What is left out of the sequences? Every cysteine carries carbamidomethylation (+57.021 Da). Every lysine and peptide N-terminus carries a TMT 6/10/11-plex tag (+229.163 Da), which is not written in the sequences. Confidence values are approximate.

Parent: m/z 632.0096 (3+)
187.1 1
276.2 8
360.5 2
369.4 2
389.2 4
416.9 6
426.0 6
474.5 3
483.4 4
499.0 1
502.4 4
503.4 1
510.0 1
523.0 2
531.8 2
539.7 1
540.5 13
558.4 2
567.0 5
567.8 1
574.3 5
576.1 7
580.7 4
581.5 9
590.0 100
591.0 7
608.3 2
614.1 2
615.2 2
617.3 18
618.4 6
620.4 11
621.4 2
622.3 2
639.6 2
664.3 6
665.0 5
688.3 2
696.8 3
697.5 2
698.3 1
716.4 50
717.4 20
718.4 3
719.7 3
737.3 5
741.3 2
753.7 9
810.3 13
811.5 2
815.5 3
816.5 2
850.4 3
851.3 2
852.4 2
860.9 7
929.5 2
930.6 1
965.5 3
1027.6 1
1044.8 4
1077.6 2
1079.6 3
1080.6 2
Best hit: DYQTLDNVVDLITR
Posterior probability: 0.99
PTMs: only the fixed ones | Error: +1.2 ppm | Bond coverage: 9 of 13 | Protein match: NAD-dependent protein deacetylase sirtuin-1 (PAPYR_10363, A0ABQ8U686) | Precursor neutral mass: 1893.007 Da | Order not fixed by the main ion series: D1-T4, T13-R14
Labelled peaks: y2 = 276.2, y3 = 389.2, y4 = 502.4, y4 13C = 503.4, b7^2+ = 540.5, b8^2+ = 590.0, a3 = 608.3, y5 = 617.3, y5 13C = 618.4, b10^2+ = 696.8, y6 = 716.4, y6 13C = 717.4, b4 = 737.3, b11^2+ = 753.7, b12^2+ = 810.3, y7 = 815.5, y7 13C = 816.5, b5 = 850.4, b5 13C = 851.3, y8 = 929.5, y8 13C = 930.6, b6 = 965.5, b7 = 1079.6, b7 13C = 1080.6

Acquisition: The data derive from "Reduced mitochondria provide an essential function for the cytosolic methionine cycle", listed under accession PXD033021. The analysed material came from Paratrimastix pyriformis. Recorded for this sample: material: cells; tmt channels: differential centrifugation subcellular fractions (LOPIT). The peptides result from digestion with trypsin. Instrument = Orbitrap Fusion; fragmentation = CID. Low-resolution MS/MS; allow 0.5 m/z on fragment masses.